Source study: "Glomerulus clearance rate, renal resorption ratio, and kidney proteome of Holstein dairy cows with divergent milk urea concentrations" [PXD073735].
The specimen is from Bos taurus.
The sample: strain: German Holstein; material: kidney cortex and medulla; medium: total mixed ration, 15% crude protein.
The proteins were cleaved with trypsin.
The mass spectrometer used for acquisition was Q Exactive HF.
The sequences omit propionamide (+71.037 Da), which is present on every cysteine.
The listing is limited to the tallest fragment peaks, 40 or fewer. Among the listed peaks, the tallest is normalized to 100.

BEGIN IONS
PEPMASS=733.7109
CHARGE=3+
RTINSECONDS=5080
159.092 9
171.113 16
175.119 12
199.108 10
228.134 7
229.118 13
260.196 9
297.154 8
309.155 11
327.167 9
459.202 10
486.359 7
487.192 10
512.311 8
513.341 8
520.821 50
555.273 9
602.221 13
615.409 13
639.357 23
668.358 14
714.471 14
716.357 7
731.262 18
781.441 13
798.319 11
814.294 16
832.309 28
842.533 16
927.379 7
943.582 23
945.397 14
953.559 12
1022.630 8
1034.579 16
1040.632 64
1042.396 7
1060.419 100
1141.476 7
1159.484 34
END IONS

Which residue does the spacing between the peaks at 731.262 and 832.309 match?
That is a gap of 101.047, so it matches threonine (T) (residue mass 101.048).

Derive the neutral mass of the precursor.
Subtract 1.00728 from the m/z and multiply the result by 3: 2198.111 Da.

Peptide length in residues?
Length: 19 residues.

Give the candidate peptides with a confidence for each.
{"DFSHDETLDVPTQVELLIK": 0.99}

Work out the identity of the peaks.
171.113 internal PT-CO | 199.108 internal PT | 228.134 internal QV | 229.118 internal LD | 260.196 y2 | 309.155 internal PTQ-H2O | 327.167 internal PTQ | 486.359 y4 | 487.192 b4 | 512.311 y9-NH3^2 | 520.821 y9^2 | 555.273 internal PTQVE | 602.221 b5 | 615.409 y5 | 668.358 internal PTQVEL | 714.471 y6 | 731.262 b6 | 814.294 b7-H2O | 832.309 b7 | 842.533 y7 | 927.379 b8-H2O | 943.582 y8 | 945.397 b8 | 1022.630 y9-H2O | 1040.632 y9 | 1042.396 b9-H2O | 1060.419 b9 | 1141.476 b10-H2O | 1159.484 b10

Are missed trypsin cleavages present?
Zero.

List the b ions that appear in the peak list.
b4, b5, b6, b7, b8, b9 and b10.

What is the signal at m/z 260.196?
It is y2 at m/z 260.196: the last 2 residues (IK), charge 1+.

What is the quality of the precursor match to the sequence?
By calculation the m/z is 733.7108, which means an error of +0.1 ppm.